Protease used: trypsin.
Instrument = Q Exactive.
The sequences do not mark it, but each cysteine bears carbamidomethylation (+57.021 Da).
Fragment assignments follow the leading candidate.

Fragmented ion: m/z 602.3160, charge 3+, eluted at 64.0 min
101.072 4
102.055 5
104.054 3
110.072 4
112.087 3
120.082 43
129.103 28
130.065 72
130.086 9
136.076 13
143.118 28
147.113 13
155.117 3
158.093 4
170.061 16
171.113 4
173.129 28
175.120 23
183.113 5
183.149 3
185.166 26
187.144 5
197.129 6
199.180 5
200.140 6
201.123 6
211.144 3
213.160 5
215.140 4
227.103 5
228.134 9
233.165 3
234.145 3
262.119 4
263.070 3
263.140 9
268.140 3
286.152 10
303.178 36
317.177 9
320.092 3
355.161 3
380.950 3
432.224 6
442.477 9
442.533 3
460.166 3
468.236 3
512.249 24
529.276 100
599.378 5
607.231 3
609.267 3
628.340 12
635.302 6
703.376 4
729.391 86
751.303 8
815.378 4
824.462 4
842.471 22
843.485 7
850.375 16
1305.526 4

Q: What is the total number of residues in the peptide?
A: Residues: 16.

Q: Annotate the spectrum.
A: 175.120 [y1], 303.178 [y2], 432.224 [y3], 529.276 [y4], 628.340 [y5], 729.391 [y6], 842.471 [y7], 213.160 [b2], 850.375 [b8], 158.093 [y1-NH3], 286.152 [y2-NH3], 512.249 [y4-NH3], 824.462 [y7-H2O], 185.166 [a2], 143.118 [LG-CO internal], 171.113 [LG internal], 173.129 [TV-CO internal], 183.113 [TV-H2O internal], 187.144 [LT-CO internal], 197.129 [VP internal], 200.140 [NI-CO internal], 201.123 [TV internal], 215.140 [LT internal], 227.103 [PE internal], 228.134 [NI internal], 262.119 [FN internal], 263.070 [DM(ox) internal], 320.092 [GDM(ox) internal], 355.161 [PEQ internal], 101.072 [immonium Q], 102.055 [immonium E], 104.054 [immonium M], 112.087 [immonium R-NH3], 120.082 [immonium F]

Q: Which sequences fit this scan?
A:
1. VLGDM(ox)GFNILTVPEQR	95%